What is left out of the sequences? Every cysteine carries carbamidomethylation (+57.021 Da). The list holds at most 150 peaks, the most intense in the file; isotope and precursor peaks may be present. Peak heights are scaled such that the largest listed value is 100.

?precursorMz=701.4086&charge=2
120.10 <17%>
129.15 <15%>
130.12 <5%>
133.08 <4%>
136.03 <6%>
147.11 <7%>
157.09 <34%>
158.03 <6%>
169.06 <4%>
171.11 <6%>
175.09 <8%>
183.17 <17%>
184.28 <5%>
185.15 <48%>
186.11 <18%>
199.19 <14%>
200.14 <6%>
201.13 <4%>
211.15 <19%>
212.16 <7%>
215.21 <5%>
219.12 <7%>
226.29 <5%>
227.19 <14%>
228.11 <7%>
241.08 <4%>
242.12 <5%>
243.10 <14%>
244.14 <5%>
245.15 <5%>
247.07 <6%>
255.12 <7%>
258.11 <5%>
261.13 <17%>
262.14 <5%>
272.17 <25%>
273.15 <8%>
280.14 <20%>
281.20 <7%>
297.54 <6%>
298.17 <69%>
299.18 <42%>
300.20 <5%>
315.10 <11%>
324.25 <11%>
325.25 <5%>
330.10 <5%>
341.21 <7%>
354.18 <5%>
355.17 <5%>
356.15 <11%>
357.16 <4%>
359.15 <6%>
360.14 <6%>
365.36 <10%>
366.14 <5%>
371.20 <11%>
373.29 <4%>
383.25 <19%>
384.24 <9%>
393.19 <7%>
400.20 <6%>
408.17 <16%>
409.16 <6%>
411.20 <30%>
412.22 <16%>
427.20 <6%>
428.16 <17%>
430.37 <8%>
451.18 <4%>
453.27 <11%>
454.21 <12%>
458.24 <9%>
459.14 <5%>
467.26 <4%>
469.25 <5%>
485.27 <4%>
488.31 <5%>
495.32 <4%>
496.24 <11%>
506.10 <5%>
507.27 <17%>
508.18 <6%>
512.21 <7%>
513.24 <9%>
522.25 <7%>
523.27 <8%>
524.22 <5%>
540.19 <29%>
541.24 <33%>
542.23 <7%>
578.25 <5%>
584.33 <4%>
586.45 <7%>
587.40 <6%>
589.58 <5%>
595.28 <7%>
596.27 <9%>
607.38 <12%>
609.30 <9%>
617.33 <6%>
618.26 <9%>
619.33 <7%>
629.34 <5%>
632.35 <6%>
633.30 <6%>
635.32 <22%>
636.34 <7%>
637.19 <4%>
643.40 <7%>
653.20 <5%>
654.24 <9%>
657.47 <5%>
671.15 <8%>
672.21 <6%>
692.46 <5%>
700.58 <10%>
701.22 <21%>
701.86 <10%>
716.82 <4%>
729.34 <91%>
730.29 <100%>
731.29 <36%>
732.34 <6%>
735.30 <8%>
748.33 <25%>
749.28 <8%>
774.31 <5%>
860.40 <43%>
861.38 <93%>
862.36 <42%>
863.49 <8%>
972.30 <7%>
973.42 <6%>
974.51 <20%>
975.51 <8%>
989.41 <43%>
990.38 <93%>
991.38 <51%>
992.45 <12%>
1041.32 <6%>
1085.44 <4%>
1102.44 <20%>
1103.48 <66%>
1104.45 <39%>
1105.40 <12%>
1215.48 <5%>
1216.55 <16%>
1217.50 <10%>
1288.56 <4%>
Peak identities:
ion	m/z
y1+	147.11
y2+	261.13
y3+	408.17
y4+	507.27
y5+	635.32
y6+	748.33
y7+	861.38
y8+	974.51
y9+	1103.48
y11+	1288.56
b2+	171.11
b4+	428.16
b5+	541.24
b6+	654.24
y2-H2O+	243.10
y5-NH3+	618.26
b4-NH3+	411.20
b5-H2O+	523.27
a4+	400.20
a5+	513.24
imm(F)	120.10
y3+ iso1	409.16
y4+ iso1	508.18
b5+ iso1	542.23
y7+ iso1	862.36
y8+ iso1	975.51
y9+ iso1	1104.45
Assignment: IGQELLIQVFNK
Conf.: very high, 99%
Elemental formula: C65H108N16O18
Theoretical neutral mass: 1400.8028 Da
Bonds covered: 11 of 11
From protein: Transcription initiation factor TFIID subunit 2 (Taf2, Q24325)
Protein's organism: Drosophila melanogaster

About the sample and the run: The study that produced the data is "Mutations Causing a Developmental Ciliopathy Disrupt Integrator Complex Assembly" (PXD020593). Species listed for the study: Drosophila melanogaster and Homo sapiens. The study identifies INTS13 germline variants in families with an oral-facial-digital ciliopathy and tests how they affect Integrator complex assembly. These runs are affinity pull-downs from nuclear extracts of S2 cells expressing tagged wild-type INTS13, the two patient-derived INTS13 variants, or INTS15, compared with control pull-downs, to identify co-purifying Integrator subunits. Digestion protease: trypsin. For these measurements the instrument was Orbitrap Fusion. Fragments were measured at unit resolution, so match them within 0.5 m/z.